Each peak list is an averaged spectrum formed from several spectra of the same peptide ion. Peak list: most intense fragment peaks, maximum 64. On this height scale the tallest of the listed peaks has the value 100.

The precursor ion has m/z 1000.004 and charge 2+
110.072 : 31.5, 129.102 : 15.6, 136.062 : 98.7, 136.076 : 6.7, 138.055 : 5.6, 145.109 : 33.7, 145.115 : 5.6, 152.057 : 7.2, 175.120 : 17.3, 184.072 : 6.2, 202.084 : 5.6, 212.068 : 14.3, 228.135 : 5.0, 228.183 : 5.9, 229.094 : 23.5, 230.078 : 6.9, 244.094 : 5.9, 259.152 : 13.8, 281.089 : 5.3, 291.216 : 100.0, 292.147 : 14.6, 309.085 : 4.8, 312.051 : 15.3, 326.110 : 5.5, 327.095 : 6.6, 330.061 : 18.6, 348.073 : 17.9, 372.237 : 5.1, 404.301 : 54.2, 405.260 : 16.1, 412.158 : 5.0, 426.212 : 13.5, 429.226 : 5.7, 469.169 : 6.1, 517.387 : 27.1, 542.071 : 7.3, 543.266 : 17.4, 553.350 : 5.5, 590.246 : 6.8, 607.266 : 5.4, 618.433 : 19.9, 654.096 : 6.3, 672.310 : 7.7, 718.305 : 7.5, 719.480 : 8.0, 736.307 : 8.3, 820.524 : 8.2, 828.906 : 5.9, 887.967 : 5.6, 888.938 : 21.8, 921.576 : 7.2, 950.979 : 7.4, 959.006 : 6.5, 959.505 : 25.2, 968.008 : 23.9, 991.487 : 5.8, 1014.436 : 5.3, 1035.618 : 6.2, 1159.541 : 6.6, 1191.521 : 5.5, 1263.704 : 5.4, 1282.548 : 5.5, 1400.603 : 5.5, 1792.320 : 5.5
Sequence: (+144.10)-M(+15.99)NSNENNNTTTTIIK(+144.10), probability 0.99
PTMs: an iTRAQ 4-plex tag on the N-terminus, oxidation on M1 and an iTRAQ 4-plex tag on K15
Intensity explained: 42%
Order not shown by the fragments: N2-N4
Annotated peaks: {"291.22": "y1+", "404.30": "y2+", "145.11": "cleaved tag", "517.39": "y3+", "968.01": "p-CH4SO++", "618.43": "y4+", "543.27": "b4-CH4SO+", "292.15": "b1+", "736.31": "b5+", "820.52": "y6+", "719.48": "y5+", "672.31": "b5-CH4SO+", "718.31": "b5-H2O+", "921.58": "y7+", "590.25": "b4-NH3+", "1035.62": "y8+", "991.49": "p-NH3++", "429.23": "b3-CH4SO+", "607.27": "b4+", "1263.70": "y10+", "1014.44": "b8-CH4SO+"}

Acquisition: Source organism: Plasmodium falciparum. Fragmentation mode: HCD.